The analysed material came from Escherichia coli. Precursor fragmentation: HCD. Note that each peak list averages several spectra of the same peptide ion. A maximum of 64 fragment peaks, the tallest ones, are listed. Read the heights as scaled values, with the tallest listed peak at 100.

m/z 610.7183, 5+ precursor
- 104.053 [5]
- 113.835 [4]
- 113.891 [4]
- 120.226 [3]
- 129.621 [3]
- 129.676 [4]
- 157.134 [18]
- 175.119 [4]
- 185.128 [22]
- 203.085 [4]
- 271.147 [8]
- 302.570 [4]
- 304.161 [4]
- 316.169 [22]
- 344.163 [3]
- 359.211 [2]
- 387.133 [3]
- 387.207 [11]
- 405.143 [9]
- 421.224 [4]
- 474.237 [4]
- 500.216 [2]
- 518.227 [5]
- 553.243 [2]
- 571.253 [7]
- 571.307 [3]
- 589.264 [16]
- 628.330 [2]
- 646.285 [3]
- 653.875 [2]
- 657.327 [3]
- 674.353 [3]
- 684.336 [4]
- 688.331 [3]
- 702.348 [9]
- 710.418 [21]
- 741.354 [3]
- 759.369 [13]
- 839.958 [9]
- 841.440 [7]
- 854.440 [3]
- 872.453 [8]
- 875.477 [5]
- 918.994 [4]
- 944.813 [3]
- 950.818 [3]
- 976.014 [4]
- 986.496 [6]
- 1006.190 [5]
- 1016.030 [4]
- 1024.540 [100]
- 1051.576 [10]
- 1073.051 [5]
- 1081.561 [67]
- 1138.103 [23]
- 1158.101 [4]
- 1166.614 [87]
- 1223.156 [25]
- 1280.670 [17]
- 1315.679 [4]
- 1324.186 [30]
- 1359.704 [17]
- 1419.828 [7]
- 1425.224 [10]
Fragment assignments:
imm(M): 104.053
a2: 157.134
y1: 175.119
b2: 185.128
y2: 304.161
y7^2: 421.224
y11^2: 653.875
y12^2: 710.418
y15^2: 839.958
y7: 841.440
y16^2: 875.477
y17^2: 918.994
y18^2: 976.014
y19-NH3^2: 1016.030
y19^2: 1024.540
y9: 1051.576
y20-NH3^2: 1073.051
y20^2: 1081.561
y21^2: 1138.103
y22-NH3^2: 1158.101
y22^2: 1166.614
y23^2: 1223.156
y24^2: 1280.670
y25-NH3^2: 1315.679
y25^2: 1324.186
y26^2: 1359.704
y12: 1419.828
Possible sequences:
1. AIM(+15.99)ASDLGLNPNSAGSDIRVPLPPLTEER	possible
2. AIMASDLGLNP(+15.99)NSAGSDIRVPLPPLTEER	possible
Positional isomers that this scan does not fully resolve.
Taxon: Escherichia coli